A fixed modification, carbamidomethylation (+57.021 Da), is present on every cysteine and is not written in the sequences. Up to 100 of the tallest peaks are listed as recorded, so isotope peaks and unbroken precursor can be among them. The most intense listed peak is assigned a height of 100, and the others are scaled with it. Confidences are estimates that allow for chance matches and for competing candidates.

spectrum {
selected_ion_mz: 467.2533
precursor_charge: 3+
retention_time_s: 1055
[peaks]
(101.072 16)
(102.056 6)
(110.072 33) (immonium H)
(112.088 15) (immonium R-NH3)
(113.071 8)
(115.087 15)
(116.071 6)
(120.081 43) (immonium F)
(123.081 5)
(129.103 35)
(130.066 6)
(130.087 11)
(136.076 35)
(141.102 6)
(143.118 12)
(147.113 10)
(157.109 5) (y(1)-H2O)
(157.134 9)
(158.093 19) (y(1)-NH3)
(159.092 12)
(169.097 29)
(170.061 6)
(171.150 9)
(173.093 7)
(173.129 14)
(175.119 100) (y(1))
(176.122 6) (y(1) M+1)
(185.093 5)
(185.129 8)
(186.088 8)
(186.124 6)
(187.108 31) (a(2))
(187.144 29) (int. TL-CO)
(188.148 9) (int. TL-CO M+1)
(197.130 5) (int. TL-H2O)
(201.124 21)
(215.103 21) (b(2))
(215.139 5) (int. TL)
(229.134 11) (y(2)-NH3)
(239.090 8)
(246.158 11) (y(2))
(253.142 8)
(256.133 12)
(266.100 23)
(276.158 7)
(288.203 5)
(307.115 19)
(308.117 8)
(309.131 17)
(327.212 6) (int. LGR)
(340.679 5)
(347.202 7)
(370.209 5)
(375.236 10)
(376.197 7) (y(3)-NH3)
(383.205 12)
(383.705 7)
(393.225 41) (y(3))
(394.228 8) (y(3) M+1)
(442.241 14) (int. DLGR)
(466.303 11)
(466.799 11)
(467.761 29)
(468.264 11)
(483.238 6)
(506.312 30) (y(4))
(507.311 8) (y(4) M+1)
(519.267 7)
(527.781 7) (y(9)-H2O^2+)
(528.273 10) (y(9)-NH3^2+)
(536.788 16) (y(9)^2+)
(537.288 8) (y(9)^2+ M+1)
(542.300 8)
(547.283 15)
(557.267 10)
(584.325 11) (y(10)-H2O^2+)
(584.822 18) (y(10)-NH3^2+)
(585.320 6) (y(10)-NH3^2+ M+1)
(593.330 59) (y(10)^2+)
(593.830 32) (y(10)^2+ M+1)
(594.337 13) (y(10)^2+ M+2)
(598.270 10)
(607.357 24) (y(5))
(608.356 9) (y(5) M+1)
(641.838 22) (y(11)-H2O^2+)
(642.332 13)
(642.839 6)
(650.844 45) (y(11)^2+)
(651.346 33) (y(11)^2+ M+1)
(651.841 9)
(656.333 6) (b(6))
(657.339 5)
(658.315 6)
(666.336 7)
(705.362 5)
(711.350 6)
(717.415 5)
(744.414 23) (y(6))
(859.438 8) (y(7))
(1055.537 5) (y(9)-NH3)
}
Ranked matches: {"VDLGRDHTLFAR": "99%"}
Modifications: none; Calculated monoisotopic mass: 1398.7368 Da; Precursor mass error: +0.9 ppm; Intensity explained: 56%; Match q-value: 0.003; Protein match: Large ribosomal subunit protein bL27 (rpmA, A0A0K2G8Y6); Location: 51-62; Neutral mass: 1398.738 Da; Specificity: one end was not made by the enzyme; Order taken from the database: G4-R5

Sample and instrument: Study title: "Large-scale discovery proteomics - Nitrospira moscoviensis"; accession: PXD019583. Derived from Nitrospira moscoviensis. Proteins were proteolysed with trypsin. The mass spectrometer used for acquisition was Q Exactive.